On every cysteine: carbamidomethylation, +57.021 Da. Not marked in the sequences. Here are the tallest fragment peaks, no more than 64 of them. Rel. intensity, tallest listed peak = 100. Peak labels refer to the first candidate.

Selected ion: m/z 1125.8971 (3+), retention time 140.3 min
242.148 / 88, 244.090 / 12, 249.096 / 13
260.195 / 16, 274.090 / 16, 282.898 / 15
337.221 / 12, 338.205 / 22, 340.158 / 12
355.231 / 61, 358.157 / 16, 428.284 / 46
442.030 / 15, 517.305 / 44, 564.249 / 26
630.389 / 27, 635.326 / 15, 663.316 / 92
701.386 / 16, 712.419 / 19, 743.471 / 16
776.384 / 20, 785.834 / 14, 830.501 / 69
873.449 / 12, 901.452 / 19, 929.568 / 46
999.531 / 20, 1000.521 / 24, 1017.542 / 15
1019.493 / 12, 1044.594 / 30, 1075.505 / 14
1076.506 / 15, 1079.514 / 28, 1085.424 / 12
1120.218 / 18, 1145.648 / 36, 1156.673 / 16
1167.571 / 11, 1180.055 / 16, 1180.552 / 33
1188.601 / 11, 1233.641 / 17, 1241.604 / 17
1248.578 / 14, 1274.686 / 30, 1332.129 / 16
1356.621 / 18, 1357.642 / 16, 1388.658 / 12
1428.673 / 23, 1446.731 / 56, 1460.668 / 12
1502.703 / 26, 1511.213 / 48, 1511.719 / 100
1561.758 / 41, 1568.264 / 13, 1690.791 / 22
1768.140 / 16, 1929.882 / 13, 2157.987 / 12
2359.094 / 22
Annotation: y5 = 517.305 | y6 +I = 630.389 | y7 +L = 743.471 | y8 +S = 830.501 | y9 +V = 929.568 | y10 +D = 1044.594 | y11 +T = 1145.648 | y12 +E = 1274.686 | y14 +GD = 1446.731 | y15 +D = 1561.758 | y16 +E = 1690.791 | y22 = 2359.094 | y22^2 = 1180.055 | y29^2 = 1511.213 | b2 +QL = 242.148 | b3 +L = 355.231 | b10 = 1017.542 | y18-17 = 1929.882 | y29-17^2 = 1502.703 | b3-18 = 337.221 | b3-17 = 338.205 | b9-17 = 901.452 | b10-18 = 999.531 | b10-17 = 1000.521 | prec-17^3 = 1120.218 | int(DQ) = 244.090 | int(PGGQ) = 340.158 | int(PGGQSH) = 564.249 | y22^2+i = 1180.552 | y29^2+i = 1511.719
Hits:
1. QLLPGGQSHVPLSDQQEDGDETDVSLITGALR (90%)
PTMs: none; Elemental formula: C142H231N41O54; Theoretical neutral mass: 3374.6590 Da; Share of listed intensity explained: 62%; Observed mass: 3374.669 Da; Order taken from the database: Q1-L2, P4-V10, P11-Q16, G19-D20, T28-R32

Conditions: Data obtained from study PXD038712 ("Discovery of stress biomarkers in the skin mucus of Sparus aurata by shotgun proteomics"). Species of origin: Sparus aurata. The sample: material: skin mucus; treatment: hypoxia. Proteins were cut into peptides with trypsin. The mass spectrometer was Q Exactive.